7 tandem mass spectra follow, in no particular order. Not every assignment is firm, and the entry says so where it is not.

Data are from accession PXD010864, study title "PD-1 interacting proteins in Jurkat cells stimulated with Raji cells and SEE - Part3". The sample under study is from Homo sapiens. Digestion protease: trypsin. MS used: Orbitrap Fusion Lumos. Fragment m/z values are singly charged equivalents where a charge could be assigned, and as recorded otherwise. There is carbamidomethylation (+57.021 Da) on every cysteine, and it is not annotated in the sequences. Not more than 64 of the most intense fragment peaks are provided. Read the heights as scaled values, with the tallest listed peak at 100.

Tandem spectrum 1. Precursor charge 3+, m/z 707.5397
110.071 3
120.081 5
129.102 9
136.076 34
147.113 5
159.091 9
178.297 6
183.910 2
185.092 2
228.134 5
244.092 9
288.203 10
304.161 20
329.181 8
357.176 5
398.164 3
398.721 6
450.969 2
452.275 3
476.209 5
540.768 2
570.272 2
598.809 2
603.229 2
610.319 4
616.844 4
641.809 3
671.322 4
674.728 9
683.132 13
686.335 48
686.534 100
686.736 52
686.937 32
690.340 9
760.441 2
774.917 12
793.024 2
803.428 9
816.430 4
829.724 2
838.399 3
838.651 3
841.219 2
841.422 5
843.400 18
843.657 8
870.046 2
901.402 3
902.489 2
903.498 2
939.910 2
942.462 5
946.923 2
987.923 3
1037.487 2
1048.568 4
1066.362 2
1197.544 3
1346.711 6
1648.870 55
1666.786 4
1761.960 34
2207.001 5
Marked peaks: no assignments
Leading candidate: unidentified

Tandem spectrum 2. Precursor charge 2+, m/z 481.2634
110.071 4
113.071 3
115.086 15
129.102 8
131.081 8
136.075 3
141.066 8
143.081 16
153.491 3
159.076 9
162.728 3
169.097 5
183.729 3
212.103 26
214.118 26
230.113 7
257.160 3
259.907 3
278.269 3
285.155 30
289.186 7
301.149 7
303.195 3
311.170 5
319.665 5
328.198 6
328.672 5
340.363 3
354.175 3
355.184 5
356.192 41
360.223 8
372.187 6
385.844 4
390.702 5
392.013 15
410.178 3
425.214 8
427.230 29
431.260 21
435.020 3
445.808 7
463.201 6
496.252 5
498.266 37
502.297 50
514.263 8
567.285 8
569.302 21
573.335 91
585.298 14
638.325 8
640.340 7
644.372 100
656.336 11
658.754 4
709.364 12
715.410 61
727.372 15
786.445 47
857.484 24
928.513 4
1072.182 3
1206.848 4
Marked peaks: no assignments
Leading candidate: not identified

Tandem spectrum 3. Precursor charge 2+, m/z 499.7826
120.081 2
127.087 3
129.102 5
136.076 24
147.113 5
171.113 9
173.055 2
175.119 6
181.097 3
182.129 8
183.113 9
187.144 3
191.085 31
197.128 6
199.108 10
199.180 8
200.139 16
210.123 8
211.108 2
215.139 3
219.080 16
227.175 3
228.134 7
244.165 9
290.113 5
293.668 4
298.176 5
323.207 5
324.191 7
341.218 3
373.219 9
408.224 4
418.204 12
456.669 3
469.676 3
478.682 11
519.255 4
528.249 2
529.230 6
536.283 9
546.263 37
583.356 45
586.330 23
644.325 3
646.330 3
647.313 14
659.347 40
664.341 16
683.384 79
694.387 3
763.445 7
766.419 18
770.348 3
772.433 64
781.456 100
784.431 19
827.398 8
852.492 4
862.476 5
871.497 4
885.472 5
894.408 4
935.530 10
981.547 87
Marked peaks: no assignments
Leading candidate: none found

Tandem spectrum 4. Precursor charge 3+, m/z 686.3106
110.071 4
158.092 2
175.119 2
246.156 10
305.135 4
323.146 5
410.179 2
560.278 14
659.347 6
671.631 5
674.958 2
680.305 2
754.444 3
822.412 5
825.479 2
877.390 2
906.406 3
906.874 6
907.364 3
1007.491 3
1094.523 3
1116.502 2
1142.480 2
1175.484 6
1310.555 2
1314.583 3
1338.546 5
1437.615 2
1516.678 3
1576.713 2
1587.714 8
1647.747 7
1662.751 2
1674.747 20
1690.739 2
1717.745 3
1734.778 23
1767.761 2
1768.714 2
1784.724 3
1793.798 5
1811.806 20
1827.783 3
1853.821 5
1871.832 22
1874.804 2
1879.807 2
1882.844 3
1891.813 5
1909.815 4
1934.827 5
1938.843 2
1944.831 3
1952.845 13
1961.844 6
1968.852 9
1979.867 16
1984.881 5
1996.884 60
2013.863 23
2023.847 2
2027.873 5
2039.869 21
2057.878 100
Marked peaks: no assignments
Leading candidate: no confident match

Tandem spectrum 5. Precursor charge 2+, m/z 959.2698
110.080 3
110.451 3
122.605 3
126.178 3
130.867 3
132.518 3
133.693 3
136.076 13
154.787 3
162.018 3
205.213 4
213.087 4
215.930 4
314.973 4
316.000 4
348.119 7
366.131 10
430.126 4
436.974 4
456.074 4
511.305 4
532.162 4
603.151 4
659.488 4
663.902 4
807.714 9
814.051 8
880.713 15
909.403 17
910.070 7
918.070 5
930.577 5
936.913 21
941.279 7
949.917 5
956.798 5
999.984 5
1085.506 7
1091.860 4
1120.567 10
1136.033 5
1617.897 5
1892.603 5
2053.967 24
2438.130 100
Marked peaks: no assignments
Leading candidate: unidentified

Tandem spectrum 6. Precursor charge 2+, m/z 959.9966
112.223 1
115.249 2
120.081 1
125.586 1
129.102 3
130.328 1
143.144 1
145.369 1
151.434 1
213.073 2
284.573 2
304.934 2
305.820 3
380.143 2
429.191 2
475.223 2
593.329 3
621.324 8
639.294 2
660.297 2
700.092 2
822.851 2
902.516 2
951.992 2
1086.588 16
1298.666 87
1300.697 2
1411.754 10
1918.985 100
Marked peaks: no assignments
Leading candidate: no peptide assigned

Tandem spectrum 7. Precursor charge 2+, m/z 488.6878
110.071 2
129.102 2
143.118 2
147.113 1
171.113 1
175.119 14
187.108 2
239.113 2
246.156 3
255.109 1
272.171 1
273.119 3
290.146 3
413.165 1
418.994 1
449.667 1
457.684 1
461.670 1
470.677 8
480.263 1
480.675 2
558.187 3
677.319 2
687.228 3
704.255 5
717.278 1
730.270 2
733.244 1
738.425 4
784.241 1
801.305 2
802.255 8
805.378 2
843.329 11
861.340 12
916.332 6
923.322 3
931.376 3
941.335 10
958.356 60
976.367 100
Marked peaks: no assignments
Leading candidate: no reliable match